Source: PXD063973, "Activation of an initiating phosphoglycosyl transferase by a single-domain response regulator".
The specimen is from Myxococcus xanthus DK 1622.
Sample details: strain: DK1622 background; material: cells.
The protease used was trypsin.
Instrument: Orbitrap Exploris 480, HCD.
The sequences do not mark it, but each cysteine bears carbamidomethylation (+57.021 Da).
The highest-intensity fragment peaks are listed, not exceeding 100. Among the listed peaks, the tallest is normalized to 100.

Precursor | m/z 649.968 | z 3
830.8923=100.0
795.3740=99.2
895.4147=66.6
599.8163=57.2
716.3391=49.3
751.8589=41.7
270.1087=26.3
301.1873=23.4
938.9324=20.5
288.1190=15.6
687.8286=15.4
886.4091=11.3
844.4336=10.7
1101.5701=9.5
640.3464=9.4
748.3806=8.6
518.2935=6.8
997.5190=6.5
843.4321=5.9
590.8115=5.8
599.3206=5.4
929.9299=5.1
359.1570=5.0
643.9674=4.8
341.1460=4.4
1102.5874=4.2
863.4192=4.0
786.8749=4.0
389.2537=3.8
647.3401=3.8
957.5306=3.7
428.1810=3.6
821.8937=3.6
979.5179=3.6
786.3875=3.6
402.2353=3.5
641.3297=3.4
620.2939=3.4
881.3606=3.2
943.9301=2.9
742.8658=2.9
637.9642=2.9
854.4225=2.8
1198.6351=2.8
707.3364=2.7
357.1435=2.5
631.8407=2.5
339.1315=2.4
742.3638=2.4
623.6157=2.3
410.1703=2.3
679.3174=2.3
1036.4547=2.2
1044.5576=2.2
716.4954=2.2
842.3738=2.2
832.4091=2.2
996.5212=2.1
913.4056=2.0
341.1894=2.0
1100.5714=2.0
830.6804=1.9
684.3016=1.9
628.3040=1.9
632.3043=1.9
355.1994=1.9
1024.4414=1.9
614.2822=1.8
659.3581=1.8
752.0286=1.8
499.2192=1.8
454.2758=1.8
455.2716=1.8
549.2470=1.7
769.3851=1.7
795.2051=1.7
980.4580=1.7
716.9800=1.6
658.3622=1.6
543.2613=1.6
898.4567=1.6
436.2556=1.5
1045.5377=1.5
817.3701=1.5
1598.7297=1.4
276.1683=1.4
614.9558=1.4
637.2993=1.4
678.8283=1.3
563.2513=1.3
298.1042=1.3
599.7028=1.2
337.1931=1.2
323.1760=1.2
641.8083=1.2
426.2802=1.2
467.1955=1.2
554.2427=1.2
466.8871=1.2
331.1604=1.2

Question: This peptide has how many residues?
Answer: 18 residues.

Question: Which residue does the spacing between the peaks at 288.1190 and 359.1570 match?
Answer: With a residue mass of 71.0371, alanine (A) matches the gap of 71.0380.

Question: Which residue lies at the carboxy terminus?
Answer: Arginine, i.e. R.

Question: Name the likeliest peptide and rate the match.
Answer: ASEASAGPREEDTEELTR (99%)

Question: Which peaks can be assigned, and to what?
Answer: 830.89 (y15 2+) | 795.37 (y14 2+) | 895.41 (y16 2+) | 716.34 (y12 2+) | 751.86 (y13 2+) | 270.11 (b3-H2O) | 938.93 (y17 2+) | 288.12 (b3) | 687.83 (y11 2+) | 886.41 (y16-H2O 2+) | 748.38 (y6) | 518.29 (y4) | 929.93 (y17-H2O 2+) | 359.16 (b4) | 643.97 (p-H2O 3+) | 341.15 (b4-H2O) | 863.42 (y7) | 389.25 (y3) | 647.34 (y5) | 428.18 (b5-H2O) | 821.89 (y15-H2O 2+) | 707.34 (y12-H2O 2+) | 679.32 (y11-NH3 2+) | 499.22 (b6-H2O) | 276.17 (y2) | 678.83 (y11-H2O 2+) | 331.16 (a4)